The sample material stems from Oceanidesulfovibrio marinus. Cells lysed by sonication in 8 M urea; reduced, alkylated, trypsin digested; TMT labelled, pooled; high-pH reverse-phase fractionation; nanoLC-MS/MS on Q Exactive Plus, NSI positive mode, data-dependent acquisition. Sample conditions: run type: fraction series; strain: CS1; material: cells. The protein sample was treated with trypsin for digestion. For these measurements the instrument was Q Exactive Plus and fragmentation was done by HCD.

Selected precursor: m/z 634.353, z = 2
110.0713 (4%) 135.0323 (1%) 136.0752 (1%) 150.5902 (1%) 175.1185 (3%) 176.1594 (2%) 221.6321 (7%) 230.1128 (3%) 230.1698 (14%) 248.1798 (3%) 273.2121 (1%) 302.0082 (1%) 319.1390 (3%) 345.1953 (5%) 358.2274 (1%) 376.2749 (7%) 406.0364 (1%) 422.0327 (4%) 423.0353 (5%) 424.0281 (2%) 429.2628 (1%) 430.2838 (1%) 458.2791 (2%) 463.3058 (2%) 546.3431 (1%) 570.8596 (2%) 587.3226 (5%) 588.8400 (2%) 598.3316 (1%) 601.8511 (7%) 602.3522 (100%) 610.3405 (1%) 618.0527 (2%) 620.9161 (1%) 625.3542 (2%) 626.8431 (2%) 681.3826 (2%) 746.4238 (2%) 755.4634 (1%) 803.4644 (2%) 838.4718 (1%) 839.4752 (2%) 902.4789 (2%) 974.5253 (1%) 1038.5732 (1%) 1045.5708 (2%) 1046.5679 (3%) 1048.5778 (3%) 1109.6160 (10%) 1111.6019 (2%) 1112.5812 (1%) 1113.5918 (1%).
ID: (tmt)-DIEAM(ox)SK(tmt) 0.90
Molecular formula: C48[13C]8H96N10[15N]2O18S
Calculated mass: 1266.6895 Da
Marked peaks:
110.0713 (4%)[n/a] 135.0323 (1%)[n/a] 136.0752 (1%)[n/a] 150.5902 (1%)[n/a] 175.1185 (3%)[n/a] 176.1594 (2%)[n/a] 221.6321 (7%)[n/a] 230.1128 (3%)[n/a] 230.1698 (14%)[intact tag] 248.1798 (3%)[n/a] 273.2121 (1%)[n/a] 302.0082 (1%)[n/a] 319.1390 (3%)[n/a] 345.1953 (5%)[b1] 358.2274 (1%)[n/a] 376.2749 (7%)[y1] 406.0364 (1%)[n/a] 422.0327 (4%)[n/a] 423.0353 (5%)[n/a] 424.0281 (2%)[n/a] 429.2628 (1%)[n/a] 430.2838 (1%)[a2] 458.2791 (2%)[b2] 463.3058 (2%)[y2] 546.3431 (1%)[y3-CH4SO] 570.8596 (2%)[n/a] 587.3226 (5%)[b3] 588.8400 (2%)[n/a] 598.3316 (1%)[n/a] 601.8511 (7%)[n/a] 602.3522 (100%)[prec-CH4SO^2] 610.3405 (1%)[y3] 618.0527 (2%)[n/a] 620.9161 (1%)[n/a] 625.3542 (2%)[n/a] 626.8431 (2%)[n/a] 681.3826 (2%)[y4] 746.4238 (2%)[y5-CH4SO] 755.4634 (1%)[n/a] 803.4644 (2%)[n/a] 838.4718 (1%)[n/a] 839.4752 (2%)[n/a] 902.4789 (2%)[n/a] 974.5253 (1%)[n/a] 1038.5732 (1%)[n/a] 1045.5708 (2%)[n/a] 1046.5679 (3%)[n/a] 1048.5778 (3%)[n/a] 1109.6160 (10%)[n/a] 1111.6019 (2%)[n/a] 1112.5812 (1%)[n/a] 1113.5918 (1%)[n/a].